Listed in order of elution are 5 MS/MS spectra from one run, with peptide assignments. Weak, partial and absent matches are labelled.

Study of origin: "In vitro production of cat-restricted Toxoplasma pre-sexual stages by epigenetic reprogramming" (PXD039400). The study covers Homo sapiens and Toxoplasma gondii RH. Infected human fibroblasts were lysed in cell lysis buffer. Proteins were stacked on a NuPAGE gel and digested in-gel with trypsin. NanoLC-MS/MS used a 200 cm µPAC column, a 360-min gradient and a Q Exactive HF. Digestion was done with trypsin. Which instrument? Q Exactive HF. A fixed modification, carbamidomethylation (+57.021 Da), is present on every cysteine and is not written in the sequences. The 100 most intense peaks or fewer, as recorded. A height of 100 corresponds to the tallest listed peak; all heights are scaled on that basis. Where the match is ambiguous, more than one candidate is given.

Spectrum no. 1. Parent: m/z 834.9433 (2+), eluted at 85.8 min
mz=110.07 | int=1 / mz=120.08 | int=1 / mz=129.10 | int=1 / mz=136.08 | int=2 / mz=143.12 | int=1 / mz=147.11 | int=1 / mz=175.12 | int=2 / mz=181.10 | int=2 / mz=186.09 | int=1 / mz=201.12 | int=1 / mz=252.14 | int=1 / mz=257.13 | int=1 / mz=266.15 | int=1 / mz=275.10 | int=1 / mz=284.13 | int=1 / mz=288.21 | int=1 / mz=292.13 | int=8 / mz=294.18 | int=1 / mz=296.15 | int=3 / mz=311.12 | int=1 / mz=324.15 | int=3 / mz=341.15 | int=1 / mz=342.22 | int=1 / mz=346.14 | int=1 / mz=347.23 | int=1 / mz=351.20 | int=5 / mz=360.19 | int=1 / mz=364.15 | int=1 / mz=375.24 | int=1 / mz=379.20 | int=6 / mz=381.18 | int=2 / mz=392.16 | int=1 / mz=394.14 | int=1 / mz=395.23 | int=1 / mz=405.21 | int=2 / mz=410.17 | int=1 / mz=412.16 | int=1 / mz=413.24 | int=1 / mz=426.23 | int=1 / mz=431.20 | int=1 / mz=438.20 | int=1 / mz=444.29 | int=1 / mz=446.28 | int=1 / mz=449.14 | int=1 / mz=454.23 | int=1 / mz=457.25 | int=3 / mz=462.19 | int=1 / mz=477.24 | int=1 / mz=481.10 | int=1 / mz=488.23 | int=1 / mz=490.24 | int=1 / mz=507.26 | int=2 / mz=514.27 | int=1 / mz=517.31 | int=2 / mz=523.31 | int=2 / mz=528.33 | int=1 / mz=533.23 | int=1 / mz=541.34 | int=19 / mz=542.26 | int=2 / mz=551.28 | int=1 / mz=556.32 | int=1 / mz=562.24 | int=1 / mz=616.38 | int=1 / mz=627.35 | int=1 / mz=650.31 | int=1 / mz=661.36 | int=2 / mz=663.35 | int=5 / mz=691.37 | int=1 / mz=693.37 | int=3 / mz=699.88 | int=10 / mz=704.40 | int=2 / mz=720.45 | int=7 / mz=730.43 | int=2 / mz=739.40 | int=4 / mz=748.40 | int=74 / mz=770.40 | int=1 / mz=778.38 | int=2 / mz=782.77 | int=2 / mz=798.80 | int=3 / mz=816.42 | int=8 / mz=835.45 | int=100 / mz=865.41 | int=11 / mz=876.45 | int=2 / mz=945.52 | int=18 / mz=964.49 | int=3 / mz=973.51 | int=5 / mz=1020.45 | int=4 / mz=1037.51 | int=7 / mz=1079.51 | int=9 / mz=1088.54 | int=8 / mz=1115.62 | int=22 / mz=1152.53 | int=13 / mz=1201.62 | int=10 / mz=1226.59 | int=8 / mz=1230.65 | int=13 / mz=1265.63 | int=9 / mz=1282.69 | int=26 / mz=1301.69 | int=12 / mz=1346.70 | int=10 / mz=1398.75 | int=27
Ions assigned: 175.12 (y1 +R), 288.21 (y2 +L), 375.24 (y3 +S), 446.28 (y4 +A), 517.31 (y5 +A), 616.38 (y6 +V), 730.43 (y7 +N), 945.52 (y9 +NT), 1115.62 (y11 +GI), 1230.65 (y12 +D), 1301.69 (y13 +A), 1398.75 (y14 +P), 699.88 (y14++), 748.40 (y15++ +P), 691.37 (y14-NH3++), 739.40 (y15-H2O++), 252.14 (b3-H2O), 201.12 (int(SL)), 266.15 (int(PPA)), 284.13 (int(PAD)), 341.15 (int(PADG)), 381.18 (int(PPAD)), 438.20 (int(PPADG)), 454.23 (int(PADGI)), 551.28 (int(PPADGI))
Best match: ATPPADGINTNVAASLR as its M+1 isotope - 99%
Modified residues: none; Theoretical neutral mass: 1666.8638 Da; Explained intensity: 36%; Cleavages seen: 13 of 16; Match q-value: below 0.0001; Precursor neutral mass: 1667.872 Da (M+1 peak); Stretches of unproven order: A1-T2, G7-I8, N9-T10

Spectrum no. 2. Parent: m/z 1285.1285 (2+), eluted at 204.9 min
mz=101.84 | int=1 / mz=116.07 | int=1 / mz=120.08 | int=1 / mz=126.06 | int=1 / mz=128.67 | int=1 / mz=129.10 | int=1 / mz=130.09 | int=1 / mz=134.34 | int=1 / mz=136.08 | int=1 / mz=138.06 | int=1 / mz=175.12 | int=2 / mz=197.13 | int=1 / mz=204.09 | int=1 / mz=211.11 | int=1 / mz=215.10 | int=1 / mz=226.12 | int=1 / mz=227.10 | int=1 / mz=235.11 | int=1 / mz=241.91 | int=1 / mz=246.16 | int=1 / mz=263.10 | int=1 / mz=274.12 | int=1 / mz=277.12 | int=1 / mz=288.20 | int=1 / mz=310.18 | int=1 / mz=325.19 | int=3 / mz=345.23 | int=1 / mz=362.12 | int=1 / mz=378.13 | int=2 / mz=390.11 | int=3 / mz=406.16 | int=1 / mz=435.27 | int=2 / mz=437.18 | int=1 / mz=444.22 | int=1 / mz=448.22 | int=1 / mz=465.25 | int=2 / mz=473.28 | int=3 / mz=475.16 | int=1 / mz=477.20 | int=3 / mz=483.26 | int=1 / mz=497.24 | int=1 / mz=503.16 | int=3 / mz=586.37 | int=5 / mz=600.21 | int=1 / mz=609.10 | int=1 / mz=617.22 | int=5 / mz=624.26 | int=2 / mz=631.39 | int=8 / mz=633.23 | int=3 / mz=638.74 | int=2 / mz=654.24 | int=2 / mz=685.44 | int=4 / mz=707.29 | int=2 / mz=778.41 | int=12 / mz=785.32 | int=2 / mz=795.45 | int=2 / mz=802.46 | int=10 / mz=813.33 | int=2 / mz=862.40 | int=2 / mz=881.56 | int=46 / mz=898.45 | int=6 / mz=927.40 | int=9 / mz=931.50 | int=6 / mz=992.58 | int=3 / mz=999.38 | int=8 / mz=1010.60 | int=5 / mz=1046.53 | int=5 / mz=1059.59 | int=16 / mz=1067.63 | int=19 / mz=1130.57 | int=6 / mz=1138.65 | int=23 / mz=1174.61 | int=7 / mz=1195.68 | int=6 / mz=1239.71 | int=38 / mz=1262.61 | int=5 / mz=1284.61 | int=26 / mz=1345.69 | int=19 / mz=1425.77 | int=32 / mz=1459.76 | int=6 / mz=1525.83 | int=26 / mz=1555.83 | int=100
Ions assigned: 175.12 (y1 +R), 288.20 (y2 +L), 435.27 (y3 +F), 631.39 (y5 +PV), 802.46 (y7 +GN), 931.50 (y8 +E), 1059.59 (y9 +K), 1174.61 (y10 +D), 1345.69 (y12 +GN), 1555.83 (y14 +PL), 778.41 (y14++), 215.10 (b2 +VD), 477.20 (b4 +FD), 624.26 (b5 +F), 898.45 (y16-H2O++), 197.13 (int(PV)), 227.10 (int(EP)), 235.11 (int(DF-CO)), 263.10 (int(DF)), 277.12 (int(FE)), 378.13 (int(DFD)), 406.16 (int(FEE)), 497.24 (int(PLGND)), 120.08 (Imm-F)
Best match: VDFDFEEEPLGNDKEGNPVFLR as its M+3 isotope - 90%
Modified residues: none; Theoretical neutral mass: 2565.2023 Da; Explained intensity: 38%; Cleavages seen: 13 of 21; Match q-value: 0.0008; Precursor neutral mass: 2568.242 Da (M+3 peak); Stretches of unproven order: V1-D2, F3-D4, P9-L10, G11-N12, G16-N17, P18-V19

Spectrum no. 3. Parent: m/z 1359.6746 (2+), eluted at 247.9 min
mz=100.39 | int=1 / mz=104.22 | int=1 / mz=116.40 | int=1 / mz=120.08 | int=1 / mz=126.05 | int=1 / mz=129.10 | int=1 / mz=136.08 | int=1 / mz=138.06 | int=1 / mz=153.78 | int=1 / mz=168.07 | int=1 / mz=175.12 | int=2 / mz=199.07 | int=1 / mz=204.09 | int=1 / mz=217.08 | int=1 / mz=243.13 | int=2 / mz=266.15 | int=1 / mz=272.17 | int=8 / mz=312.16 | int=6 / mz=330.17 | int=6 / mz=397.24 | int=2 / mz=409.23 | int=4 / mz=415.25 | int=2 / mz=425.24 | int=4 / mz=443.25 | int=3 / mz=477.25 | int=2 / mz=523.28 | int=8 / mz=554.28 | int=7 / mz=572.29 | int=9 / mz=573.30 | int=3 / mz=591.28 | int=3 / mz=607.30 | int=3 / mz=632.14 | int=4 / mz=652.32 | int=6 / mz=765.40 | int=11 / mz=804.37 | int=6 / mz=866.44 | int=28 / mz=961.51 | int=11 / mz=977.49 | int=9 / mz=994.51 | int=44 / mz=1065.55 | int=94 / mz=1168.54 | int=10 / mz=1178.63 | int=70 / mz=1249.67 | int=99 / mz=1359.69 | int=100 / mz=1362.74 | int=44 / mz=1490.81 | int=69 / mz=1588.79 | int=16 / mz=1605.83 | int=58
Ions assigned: 175.12 (y1 +R), 272.17 (y2 +P), 409.23 (y3 +H), 523.28 (y4 +N), 652.32 (y5 +E), 765.40 (y6 +L), 866.44 (y7 +T), 994.51 (y8 +Q), 1065.55 (y9 +A), 1178.63 (y10 +L), 1249.67 (y11 +A), 1362.74 (y12 +L), 1490.81 (y13 +Q), 1605.83 (y14 +D), 217.08 (b2 +ES), 330.17 (b3 +I), 443.25 (b4 +L), 572.29 (b5 +E), 977.49 (y8-NH3), 1588.79 (y14-NH3), 199.07 (b2-H2O), 312.16 (b3-H2O), 425.24 (b4-H2O), 554.28 (b5-H2O), 243.13 (int(LE)), 120.08 (Imm-F), 136.08 (Imm-Y)
Best match: ESILEYDNFDQLALAQTLENHPR as its M+2 isotope - 99%
Modified residues: none; Theoretical neutral mass: 2715.3140 Da; Explained intensity: 80%; Cleavages seen: 18 of 22; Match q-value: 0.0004; Precursor neutral mass: 2717.335 Da (M+2 peak); Stretches of unproven order: E1-S2, Y6-F9

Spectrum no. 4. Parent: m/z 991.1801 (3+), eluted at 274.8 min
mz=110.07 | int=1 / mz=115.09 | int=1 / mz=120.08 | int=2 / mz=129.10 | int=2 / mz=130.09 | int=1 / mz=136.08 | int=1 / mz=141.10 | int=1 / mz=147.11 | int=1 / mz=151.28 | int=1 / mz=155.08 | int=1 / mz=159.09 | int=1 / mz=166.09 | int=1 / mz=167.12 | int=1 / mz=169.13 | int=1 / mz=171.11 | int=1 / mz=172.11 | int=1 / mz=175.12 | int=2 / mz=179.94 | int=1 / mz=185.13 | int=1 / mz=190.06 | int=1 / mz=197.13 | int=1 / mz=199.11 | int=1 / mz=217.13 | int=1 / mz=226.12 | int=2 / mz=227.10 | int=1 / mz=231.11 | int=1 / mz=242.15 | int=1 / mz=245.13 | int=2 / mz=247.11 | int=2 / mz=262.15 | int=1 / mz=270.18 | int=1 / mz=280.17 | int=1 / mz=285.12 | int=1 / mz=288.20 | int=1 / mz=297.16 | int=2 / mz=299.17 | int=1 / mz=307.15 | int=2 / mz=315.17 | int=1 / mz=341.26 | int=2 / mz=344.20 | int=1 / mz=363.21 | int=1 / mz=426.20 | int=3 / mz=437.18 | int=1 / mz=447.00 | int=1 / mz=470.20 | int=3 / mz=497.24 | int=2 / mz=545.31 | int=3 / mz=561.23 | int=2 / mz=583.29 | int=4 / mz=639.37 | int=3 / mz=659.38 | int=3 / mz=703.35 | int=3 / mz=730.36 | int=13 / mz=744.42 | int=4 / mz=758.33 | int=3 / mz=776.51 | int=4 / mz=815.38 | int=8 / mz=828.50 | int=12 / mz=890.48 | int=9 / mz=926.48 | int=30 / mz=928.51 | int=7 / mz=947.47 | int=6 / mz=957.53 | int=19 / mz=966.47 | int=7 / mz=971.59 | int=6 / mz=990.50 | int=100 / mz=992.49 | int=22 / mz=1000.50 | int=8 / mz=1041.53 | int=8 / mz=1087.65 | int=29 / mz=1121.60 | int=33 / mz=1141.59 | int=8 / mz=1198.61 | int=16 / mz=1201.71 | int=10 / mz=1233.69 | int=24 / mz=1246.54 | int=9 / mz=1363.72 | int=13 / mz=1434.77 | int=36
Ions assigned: 147.11 (y1 +K), 307.15 (y2 +C), 470.20 (y3 +Y), 583.29 (y4 +L), 730.36 (y5 +F), 926.48 (y7 +PV), 1141.59 (y9 +TN), 341.26 (b3 +VKI), 129.10 (y1-H2O), 130.09 (y1-NH3), 120.08 (Imm-F), 136.08 (Imm-Y)
Best match: VKIPFPVFTTSDVNGPETNPVFLYCK as its M+2 isotope - 60% or VKIPFPVFTTSDVN(deam)GPETNPVFLYCK as its M+1 isotope - 25%
The extra dalton could be deamidation or an isotope peak.
Precursor neutral mass: 2970.518 Da (M+2 peak)

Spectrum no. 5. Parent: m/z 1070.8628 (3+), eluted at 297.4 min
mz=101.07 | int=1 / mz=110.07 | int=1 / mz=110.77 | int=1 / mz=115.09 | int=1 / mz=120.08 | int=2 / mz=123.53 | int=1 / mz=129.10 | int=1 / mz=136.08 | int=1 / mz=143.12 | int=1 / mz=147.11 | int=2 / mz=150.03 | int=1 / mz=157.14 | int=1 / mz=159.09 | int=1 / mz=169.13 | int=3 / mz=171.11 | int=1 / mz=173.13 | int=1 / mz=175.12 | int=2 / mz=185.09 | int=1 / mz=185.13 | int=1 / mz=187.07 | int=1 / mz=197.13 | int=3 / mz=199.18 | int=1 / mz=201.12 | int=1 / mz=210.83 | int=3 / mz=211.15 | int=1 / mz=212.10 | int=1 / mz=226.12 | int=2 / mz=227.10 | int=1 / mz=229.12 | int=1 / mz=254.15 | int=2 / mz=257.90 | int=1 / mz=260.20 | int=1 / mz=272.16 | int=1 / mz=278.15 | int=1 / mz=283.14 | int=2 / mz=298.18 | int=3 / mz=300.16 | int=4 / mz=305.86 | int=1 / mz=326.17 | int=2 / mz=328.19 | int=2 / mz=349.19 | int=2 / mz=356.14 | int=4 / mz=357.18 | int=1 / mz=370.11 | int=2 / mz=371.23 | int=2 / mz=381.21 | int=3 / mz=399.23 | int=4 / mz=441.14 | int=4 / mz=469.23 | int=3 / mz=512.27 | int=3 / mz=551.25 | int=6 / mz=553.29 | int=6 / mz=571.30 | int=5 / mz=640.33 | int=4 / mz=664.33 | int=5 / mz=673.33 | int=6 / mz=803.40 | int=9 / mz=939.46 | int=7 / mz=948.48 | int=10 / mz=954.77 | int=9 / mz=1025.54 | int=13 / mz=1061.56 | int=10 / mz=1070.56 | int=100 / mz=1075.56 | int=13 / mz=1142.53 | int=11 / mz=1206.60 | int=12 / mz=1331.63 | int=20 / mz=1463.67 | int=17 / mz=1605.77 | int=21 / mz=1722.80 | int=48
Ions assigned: 147.11 (y1 +K), 260.20 (y2 +L), 1331.63 (y13), 1722.80 (y16 +YDL), 187.07 (b2 +AD), 300.16 (b3 +I), 399.23 (b4 +V), 571.30 (b6 +AT), 129.10 (y1-H2O), 381.21 (b4-H2O), 553.29 (b6-H2O), 272.16 (a3), 371.23 (a4), 283.14 (int(GPQ)), 328.19 (int(DIV)), 357.18 (int(EGAV)), 101.07 (Imm-Q), 110.07 (Imm-H), 120.08 (Imm-F), 136.08 (Imm-Y)
Best match: ADIVATMGPQGFVSIYDLSMDSAHSEGAVLK as its M+1 isotope - 85%
Modified residues: none; Theoretical neutral mass: 3208.5421 Da; Explained intensity: 26%; Cleavages seen: 8 of 30; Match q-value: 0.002; Precursor neutral mass: 3209.567 Da (M+1 peak); Stretches of unproven order: A1-D2, A5-T6, M7-I15, Y16-L18, S19-V29